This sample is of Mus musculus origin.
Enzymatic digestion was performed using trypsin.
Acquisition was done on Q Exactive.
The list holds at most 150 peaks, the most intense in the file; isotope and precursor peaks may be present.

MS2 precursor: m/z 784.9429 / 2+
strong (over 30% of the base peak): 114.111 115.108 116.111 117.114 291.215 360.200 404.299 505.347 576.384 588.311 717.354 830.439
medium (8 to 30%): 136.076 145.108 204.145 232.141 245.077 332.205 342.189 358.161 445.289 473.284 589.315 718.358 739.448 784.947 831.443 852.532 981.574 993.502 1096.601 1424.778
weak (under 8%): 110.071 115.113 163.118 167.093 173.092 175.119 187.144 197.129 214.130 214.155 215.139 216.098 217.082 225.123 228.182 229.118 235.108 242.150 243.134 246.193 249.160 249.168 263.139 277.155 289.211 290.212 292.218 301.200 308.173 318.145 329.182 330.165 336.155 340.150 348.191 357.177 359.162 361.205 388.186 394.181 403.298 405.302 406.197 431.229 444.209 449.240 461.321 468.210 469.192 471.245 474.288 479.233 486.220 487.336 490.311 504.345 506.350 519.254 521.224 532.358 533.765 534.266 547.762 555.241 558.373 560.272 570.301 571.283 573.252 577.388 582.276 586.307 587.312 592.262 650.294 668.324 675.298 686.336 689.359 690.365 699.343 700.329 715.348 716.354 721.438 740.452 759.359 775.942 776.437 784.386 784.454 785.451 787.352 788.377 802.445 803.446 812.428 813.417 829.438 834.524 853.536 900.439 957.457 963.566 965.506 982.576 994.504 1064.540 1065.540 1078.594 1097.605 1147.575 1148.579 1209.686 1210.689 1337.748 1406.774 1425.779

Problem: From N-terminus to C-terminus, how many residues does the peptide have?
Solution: Its length is 11 residues.

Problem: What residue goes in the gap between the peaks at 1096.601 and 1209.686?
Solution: The match is leucine or isoleucine (L/I): gap 113.085, residue mass 113.084.

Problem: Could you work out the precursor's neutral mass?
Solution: 1567.871 Da. Working: subtract the proton mass 1.00728 from the m/z, then multiply by 2.

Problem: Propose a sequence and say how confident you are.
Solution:
1. [iTRAQ4plex]-SQIDELYATIK[iTRAQ4plex]	very strong, 99%

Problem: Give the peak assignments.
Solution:
291.215,y1
404.299,y2
505.347,y3
576.384,y4
739.448,y5
852.532,y6
981.574,y7
1096.601,y8
1209.686,y9
1337.748,y10
232.141,b1
360.200,b2
473.284,b3
588.311,b4
717.354,b5
830.439,b6
993.502,b7
1064.540,b8
487.336,y3-H2O
558.373,y4-H2O
721.438,y5-H2O
834.524,y6-H2O
963.566,y7-H2O
1078.594,y8-H2O
342.189,b2-H2O
570.301,b4-H2O
571.283,b4-NH3
699.343,b5-H2O
700.329,b5-NH3
812.428,b6-H2O
813.417,b6-NH3
1147.575,b9-H2O
204.145,a1
332.205,a2
445.289,a3
689.359,a5
802.445,a6
965.506,a7
775.942,precursor-H2O++
776.437,precursor-NH3++
784.947,precursor++
173.092,internal AT
187.144,internal TI-CO
197.129,internal TI-H2O
214.155,internal QI-CO
215.139,internal TI
217.082,internal DE-CO
225.123,internal EL-H2O
229.118,internal ID
235.108,internal YA
242.150,internal QI
243.134,internal EL
245.077,internal DE
249.160,internal LY-CO
277.155,internal LY
318.145,internal YAT-H2O
336.155,internal YAT
340.150,internal IDE-H2O
348.191,internal LYA
357.177,internal QID
358.161,internal IDE
388.186,internal ELY-H2O
406.197,internal ELY
449.240,internal LYAT
471.245,internal IDEL
486.220,internal QIDE
521.224,internal DELY
136.076,Imm-Y
145.108,whole tag
114.111,reporter
115.108,reporter
115.113,reporter
116.111,reporter
117.114,reporter
292.218,y1 M+1
359.162,internal IDE M+1
361.205,b2 M+1
405.302,y2 M+1
474.288,b3 M+1
506.350,y3 M+1
577.388,y4 M+1
589.315,b4 M+1
690.365,a5 M+1
718.358,b5 M+1
740.452,y5 M+1
785.451,precursor++ M+1
803.446,a6 M+1
831.443,b6 M+1
853.536,y6 M+1
982.576,y7 M+1
994.504,b7 M+1
1065.540,b8 M+1
1097.605,y8 M+1
1148.579,b9-H2O M+1
1210.689,y9 M+1